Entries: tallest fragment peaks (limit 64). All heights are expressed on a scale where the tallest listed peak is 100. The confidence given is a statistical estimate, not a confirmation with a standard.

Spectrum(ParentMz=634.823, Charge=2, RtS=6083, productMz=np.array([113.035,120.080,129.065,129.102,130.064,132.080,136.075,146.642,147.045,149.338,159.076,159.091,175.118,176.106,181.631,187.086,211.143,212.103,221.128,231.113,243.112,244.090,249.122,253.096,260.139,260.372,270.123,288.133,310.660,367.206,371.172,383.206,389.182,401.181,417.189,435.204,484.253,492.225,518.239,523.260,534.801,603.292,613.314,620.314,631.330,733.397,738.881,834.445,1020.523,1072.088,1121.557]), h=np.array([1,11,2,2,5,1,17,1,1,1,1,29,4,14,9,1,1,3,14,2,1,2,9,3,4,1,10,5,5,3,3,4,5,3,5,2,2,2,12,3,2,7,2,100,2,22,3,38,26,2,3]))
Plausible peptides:
- FTWTIPNFSR 0.99
Chemical formula: C61H85N15O15 | Calculated mass: 1267.6350 Da | Explained intensity: 78% | Bond coverage: 6 of 9 | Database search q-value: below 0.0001 | Neutral mass: 1267.631 Da | Residues whose order the peaks leave open: F1-T2, N7-S9
Assignments: y5 (620.314) | y7 (834.445) | imm W (159.091) | y8 (1020.523) | y6 (733.397) | a2 (221.128) | b4-H2O (518.239) | imm F (120.080) | internal-TW-H2O (270.123) | b2 (249.122) | y5-NH3 (603.292) | y5(2+) (310.660) | internal-TW (288.133) | internal-TWT (389.182) | b3-H2O (417.189) | internal-TW-CO (260.139) | y1 (175.118) | internal-PN (212.103) | internal-TWT-H2O (371.172) | y4 (523.260) | y6(2+) (367.206) | b3 (435.204) | b2-H2O (231.113) | internal-IP (211.143)

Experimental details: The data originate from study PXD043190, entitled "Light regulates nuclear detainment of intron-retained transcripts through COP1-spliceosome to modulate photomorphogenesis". The specimen is from Arabidopsis thaliana. Experimental condition: genotype: DCS2 overexpression (YFP tag); treatment: immunoprecipitation bait DCS2 (YFP tag). The protease here was trypsin. For these measurements the instrument was Orbitrap Fusion and fragmentation was done by HCD.